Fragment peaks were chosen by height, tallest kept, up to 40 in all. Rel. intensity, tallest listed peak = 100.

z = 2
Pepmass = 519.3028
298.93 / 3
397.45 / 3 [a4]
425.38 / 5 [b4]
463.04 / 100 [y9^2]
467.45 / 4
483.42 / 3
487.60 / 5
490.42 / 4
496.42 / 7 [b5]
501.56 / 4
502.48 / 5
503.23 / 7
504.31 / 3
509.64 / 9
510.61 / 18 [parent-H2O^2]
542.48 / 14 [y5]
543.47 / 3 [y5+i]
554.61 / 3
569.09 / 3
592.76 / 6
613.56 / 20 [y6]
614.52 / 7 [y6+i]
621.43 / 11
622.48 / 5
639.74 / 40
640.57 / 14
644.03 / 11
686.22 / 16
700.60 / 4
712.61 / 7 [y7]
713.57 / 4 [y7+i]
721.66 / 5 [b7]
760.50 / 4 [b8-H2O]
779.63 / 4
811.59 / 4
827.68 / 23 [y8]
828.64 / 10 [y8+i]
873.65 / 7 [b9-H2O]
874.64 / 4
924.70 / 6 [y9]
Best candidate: LPDVAPQGIK
Estimated probability: 99%
Mods: none; Chemical formula: C47H80N12O14; Precursor mass error: -0.6 ppm; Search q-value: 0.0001; Order not shown by the fragments: P6-Q7, G8-K10

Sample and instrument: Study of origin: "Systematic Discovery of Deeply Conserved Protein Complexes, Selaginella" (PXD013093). Source organism: Selaginella moellendorffii. Co-fractionation mass spectrometry of a native protein extract from the spike moss Selaginella moellendorffii to discover conserved protein complexes. One extract from green tissue was separated by size exclusion chromatography and by a triple-column ion exchange series, and each fraction was analysed by LC-MS/MS. The protein sample was treated with trypsin for digestion. The experiment used Orbitrap Fusion Lumos as its mass spectrometer. MS2 resolution: low (0.5 m/z tolerance).